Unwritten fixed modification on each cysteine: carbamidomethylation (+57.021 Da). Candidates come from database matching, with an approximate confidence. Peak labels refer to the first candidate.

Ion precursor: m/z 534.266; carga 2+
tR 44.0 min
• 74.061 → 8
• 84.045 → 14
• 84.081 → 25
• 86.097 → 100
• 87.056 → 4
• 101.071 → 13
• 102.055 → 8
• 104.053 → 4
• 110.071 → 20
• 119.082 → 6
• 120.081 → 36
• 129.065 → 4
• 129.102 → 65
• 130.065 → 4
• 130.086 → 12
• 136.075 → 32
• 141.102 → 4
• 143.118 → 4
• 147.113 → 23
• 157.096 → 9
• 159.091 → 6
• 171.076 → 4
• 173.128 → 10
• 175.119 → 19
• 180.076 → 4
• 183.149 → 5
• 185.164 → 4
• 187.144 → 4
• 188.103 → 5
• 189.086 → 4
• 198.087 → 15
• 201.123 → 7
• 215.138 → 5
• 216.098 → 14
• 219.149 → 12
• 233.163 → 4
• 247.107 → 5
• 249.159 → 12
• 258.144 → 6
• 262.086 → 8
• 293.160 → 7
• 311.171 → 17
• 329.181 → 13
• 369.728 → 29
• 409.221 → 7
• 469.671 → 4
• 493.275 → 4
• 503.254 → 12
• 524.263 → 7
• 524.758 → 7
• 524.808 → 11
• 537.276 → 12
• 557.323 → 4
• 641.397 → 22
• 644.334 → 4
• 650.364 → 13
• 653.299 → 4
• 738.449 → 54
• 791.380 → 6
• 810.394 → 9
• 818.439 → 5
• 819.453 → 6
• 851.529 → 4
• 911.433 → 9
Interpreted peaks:
| m/z | ion |
|---|---|
| 74.061 | T immonium |
| 84.045 | Q-NH3 immonium |
| 86.097 | L/I immonium |
| 101.071 | Q immonium |
| 120.081 | F immonium |
| 129.102 | a2 |
| 157.096 | b2 |
| 175.119 | y1 |
| 258.144 | b3 |
| 409.221 | y3 |
| 537.276 | y4 |
| 650.364 | y5 |
| 810.394 | y6 |
| 911.433 | y7 |
Best candidate: GVTCLQFSR
Assignment confidence: highly likely, 90%
Next best: n/a
Molecular formula: C45H74N14O14S | Calculated monoisotopic mass: 1066.5230 Da | Cleavages seen: 6 of 8 | Species: Nasonia vitripennis | Order taken from the database: G1-V2, F7-S8

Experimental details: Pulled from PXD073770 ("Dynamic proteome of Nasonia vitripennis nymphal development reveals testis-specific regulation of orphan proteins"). The sample derives from Nasonia vitripennis. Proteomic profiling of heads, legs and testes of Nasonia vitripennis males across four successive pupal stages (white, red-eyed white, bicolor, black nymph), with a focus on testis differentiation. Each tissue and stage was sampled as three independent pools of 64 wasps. Protein cleavage by trypsin. The peptides were measured on Q Exactive HF.